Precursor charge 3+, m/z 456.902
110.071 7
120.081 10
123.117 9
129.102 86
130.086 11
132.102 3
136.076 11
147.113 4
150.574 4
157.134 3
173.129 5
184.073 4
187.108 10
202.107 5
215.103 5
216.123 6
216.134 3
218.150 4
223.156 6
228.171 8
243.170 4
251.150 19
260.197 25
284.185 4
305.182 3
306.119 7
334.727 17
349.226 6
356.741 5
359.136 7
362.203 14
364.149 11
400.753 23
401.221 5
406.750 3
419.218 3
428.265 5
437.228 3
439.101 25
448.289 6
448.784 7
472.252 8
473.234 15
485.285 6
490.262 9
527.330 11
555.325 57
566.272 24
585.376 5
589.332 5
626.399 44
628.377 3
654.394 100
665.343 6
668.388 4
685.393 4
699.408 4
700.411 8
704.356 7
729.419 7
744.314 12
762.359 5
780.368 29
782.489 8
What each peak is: [(218.150, "y2"), (305.182, "y3"), (362.203, "y4"), (490.262, "y5"), (589.332, "y6"), (704.356, "y7"), (251.150, "b2"), (437.228, "b3"), (566.272, "b4"), (665.343, "b5"), (780.368, "b6"), (472.252, "y5-H2O"), (473.234, "y5-NH3"), (419.218, "b3-H2O"), (762.359, "b6-H2O"), (223.156, "a2"), (110.071, "imm. H")]
Peptide matches:
* HLWEVDVQGSKA, confident, 99%
Mods: none
Formula: C61H93N17O19
Explained intensity: 21%
Bond coverage: 9 of 11
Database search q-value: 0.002
Source protein: Argininosuccinate lyase (ASL, P04424)
Protein positions: 33-44
Protein's organism: Homo sapiens
Observed mass: 1367.684 Da

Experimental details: Sample origin: Homo sapiens. Conditions of this sample: extract: HLA-I bound peptides (immunoprecipitation). Take into account that no protease digestion was applied to these peptides. MS instrument: Orbitrap Fusion Lumos | fragmentation: HCD.